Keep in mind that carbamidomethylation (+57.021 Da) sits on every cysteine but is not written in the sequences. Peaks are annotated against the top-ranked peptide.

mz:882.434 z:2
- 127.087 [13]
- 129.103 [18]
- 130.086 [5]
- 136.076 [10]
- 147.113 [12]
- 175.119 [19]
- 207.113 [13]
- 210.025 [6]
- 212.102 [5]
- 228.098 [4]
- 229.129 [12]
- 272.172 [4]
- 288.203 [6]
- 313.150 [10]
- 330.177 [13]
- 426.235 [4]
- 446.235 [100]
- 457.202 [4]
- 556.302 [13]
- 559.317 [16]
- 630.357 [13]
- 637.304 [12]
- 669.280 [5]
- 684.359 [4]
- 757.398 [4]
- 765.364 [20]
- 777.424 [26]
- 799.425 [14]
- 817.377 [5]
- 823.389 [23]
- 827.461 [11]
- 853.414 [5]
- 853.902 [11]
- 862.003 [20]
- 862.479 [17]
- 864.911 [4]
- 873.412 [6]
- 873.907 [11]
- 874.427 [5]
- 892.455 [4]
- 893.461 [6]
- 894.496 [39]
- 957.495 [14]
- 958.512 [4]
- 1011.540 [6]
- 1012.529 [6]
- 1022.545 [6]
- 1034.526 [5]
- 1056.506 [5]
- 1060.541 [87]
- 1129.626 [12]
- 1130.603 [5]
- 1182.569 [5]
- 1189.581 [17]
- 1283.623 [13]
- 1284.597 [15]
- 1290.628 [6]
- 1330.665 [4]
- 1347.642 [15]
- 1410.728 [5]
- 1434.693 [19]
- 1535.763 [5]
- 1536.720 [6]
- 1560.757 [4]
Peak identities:
| m/z | ion |
|---|---|
| 175.12 | y1 +R |
| 446.24 | y4 +PSS |
| 559.32 | y5 +L |
| 630.36 | y6 +A |
| 777.42 | y7 +F |
| 892.46 | y8 +D |
| 1060.54 | y10 +PA |
| 1189.58 | y11 +E |
| 1290.63 | y12 +T |
| 1347.64 | y13 +G |
| 1434.69 | y14 +S |
| 229.13 | b2 +[+43.0058]-GK |
| 330.18 | b3 +T |
| 637.30 | y12-NH3 2+ |
| 212.10 | b2-NH3 |
| 313.15 | b3-NH3 |
| 457.20 | b5-NH3 |
| 873.41 | p-H2O 2+ |
| 873.91 | p-NH3 2+ |
Candidates, best first:
- [+43.0058]-GKTSGTEPADFALPSSR - 99%
Matched intensity: 48%
Source protein: TP53-binding protein 1 (TP53BP1, Q12888)
Neutral mass: 1762.853 Da
Residues the ladder does not order: G1-K2, P8-A9, P14-S16

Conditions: Organism: Homo sapiens. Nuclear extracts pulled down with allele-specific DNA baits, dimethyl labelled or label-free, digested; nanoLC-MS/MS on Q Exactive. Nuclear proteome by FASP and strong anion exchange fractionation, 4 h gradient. Proteins were proteolysed with trypsin. Fragmentation: HCD.